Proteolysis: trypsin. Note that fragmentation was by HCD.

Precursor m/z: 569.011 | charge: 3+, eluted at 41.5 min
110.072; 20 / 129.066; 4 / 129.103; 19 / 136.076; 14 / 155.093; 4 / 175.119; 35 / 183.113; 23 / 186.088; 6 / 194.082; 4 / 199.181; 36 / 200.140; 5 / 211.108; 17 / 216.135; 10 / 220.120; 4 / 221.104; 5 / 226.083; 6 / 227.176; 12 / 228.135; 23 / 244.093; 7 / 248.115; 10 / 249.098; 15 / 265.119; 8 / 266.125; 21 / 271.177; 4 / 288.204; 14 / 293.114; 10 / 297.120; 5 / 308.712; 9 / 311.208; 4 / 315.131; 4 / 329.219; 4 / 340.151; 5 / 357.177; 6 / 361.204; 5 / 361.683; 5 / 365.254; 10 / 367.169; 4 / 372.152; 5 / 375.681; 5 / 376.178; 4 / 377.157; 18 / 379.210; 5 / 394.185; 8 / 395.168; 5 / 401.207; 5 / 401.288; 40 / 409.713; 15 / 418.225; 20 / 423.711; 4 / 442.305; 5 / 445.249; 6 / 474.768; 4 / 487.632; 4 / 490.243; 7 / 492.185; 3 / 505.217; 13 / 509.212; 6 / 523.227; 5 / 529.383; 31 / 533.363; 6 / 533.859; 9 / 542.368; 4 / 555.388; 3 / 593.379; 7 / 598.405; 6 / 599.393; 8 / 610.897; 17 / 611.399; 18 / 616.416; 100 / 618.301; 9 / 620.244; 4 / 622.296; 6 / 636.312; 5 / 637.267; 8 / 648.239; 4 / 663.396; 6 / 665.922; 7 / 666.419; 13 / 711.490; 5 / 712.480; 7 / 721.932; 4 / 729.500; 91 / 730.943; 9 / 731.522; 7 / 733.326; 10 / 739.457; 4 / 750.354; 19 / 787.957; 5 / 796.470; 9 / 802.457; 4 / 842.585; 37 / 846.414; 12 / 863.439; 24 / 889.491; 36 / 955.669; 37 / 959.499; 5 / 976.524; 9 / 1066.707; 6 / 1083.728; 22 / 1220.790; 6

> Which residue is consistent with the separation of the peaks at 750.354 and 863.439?
The gap amounts to 113.085; the matching residue is leucine or isoleucine (L/I) at residue mass 113.084.

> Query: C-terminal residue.
R, that is, arginine.

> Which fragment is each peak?
ion	m/z
y1 +R	175.119
y2 +L	288.204
y3 +L	401.288
y4 +K	529.383
y5 +S	616.416
y5^2+	308.712
y6 +L	729.500
y6^2+	365.254
y7 +I	842.585
y8 +L	955.669
y9 +Q	1083.728
y9^2+	542.368
y10 +H	1220.790
y10^2+	610.897
y13^2+ +NEQ	796.470
b2 +LN	228.135
b3 +E	357.177
b5 +QH	622.296
b6 +Q	750.354
b6^2+	375.681
b7 +L	863.439
b8 +I	976.524
y2-NH3	271.177
y5-H2O	598.405
y5-NH3	599.393
y6-H2O	711.490
y6-NH3	712.480
y9-NH3	1066.707
y9-H2O^2+	533.363
y9-NH3^2+	533.859
y11-H2O^2+	665.922
y11-NH3^2+	666.419
y13-NH3^2+	787.957
b2-NH3	211.108
b3-NH3	340.151
b6-NH3	733.326
b6-NH3^2+	367.169
b7-NH3	846.414
b7-NH3^2+	423.711
b8-NH3	959.499
a2	200.140
int. LI-CO	199.181
int. SK	216.135
int. NE-H2O	226.083
int. LI	227.176
int. NE	244.093
int. QH	266.125
int. LSK-H2O	311.208
int. LSK	329.219
int. NEQ	372.152
int. EQH-H2O	377.157
int. HQL	379.210
int. QHQ	394.185
int. EQH	395.168
int. ILSK	442.305
int. NEQH	509.212
int. EQHQ	523.227
imm. H	110.072
y10^2+ M+1	611.399

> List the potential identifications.
1. LNEQHQLILSKLLR, 0.99